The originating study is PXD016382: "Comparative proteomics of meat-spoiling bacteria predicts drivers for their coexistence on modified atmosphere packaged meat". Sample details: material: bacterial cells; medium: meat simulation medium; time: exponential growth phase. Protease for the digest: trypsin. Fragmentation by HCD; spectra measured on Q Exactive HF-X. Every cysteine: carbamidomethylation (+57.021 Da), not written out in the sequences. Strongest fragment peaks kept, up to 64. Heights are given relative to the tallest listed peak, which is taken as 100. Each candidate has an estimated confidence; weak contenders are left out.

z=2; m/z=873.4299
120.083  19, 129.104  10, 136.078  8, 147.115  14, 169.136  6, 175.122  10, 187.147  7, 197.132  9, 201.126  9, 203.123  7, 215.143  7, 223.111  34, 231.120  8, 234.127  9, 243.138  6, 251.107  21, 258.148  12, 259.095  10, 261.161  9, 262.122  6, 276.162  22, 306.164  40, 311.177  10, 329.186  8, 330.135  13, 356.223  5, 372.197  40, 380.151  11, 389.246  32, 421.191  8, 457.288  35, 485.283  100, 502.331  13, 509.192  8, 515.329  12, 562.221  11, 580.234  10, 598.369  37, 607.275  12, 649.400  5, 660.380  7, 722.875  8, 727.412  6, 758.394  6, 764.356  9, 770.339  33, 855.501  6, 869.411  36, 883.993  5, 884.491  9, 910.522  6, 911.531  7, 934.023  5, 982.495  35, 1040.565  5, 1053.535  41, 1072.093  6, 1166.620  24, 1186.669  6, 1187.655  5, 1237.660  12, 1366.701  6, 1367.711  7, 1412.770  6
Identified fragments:
- 175.122: y1 +R
- 306.164: y2 +M
- 421.191: y3 +D
- 607.275: y4 +W
- 770.339: y5 +Y
- 869.411: y6 +V
- 982.495: y7 +L
- 1053.535: y8 +A
- 1166.620: y9 +L
- 1237.660: y10 +A
- 1366.701: y11 +E
- 251.107: b2 +SY
- 380.151: b3 +E
- 509.192: b4 +E
- 580.234: b5 +A
- 764.356: b7 +LA
- 562.221: b5-H2O
- 223.111: a2
- 330.135: internal EEA
- 136.078: imm Y
- 1367.711: y11 M+1
Ranking:
- SYEEALALVYWDMR (99%)
Mods: none
Cleavages seen: 12 of 13
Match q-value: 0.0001
Order not shown by the fragments: S1-Y2